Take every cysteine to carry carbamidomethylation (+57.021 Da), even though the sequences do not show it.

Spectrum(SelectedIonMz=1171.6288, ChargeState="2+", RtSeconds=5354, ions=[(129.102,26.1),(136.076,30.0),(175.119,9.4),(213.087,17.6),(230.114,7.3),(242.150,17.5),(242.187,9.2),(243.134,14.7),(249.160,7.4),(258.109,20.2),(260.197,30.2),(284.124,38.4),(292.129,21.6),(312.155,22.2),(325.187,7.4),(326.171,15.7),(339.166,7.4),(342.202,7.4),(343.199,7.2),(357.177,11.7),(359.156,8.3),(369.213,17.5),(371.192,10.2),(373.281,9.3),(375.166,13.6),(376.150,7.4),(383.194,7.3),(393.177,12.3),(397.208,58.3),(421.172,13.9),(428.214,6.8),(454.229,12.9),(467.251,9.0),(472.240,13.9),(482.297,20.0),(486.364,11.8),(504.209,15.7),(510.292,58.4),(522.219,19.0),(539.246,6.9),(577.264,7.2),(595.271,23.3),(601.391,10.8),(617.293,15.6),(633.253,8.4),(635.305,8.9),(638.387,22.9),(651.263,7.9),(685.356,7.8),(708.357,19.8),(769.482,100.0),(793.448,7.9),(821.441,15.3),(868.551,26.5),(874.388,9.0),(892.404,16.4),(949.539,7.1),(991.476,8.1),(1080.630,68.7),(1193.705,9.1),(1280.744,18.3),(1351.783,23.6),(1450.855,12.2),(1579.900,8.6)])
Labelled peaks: y(2) at 260.197; y(3) at 373.281; y(4) at 486.364; y(5) at 601.391; y(7) at 769.482; y(8) at 868.551; y(10) at 1080.630; y(11) at 1193.705; y(12) at 1280.744; y(13) at 1351.783; y(14) at 1450.855; y(15) at 1579.900; b(3) at 242.150; b(4) at 371.192; b(5) at 472.240; b(6) at 635.305; b(8) at 892.404; b(9) at 991.476; y(2)-H2O at 242.187; b(5)-H2O at 454.229; b(6)-H2O at 617.293; b(8)-H2O at 874.388; a(4) at 343.199; internal-PD at 213.087; internal-QE-CO at 230.114; internal-IE at 243.134; internal-QE at 258.109; internal-PAD at 284.124; internal-YQ at 292.129; internal-PDV at 312.155; internal-LPD at 326.171; internal-QEV-H2O at 339.166; internal-DLL at 342.202; internal-QEV at 357.177; internal-ASLP at 369.213; internal-TYQ-H2O at 375.166; internal-DVPA at 383.194; internal-TYQ at 393.177; internal-PADL at 397.208; internal-YQE at 421.172; internal-QEVA at 428.214; internal-PADLL at 510.292; internal-ETYQ at 522.219; internal-PDVPAD at 595.271; internal-PADLLK at 638.387; Y immonium at 136.076
Possible identities:
#1 GAIETYQEVASLPDVPADLLKL - 99%
Formula: C106H172N24O35 | Mass error: +0.6 ppm | Share of listed intensity explained: 82% | Bond coverage: 16 of 21 | Species: Homo sapiens

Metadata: Taxonomy: Homo sapiens. Sample conditions: clinical group: histologically normal; time: fetal; material: liver; extract: basic reversed-phase peptide fractionation; method: basic reversed-phase fractionation, LTQ Orbitrap Elite; fraction: 17. The data were collected using HCD fragmentation.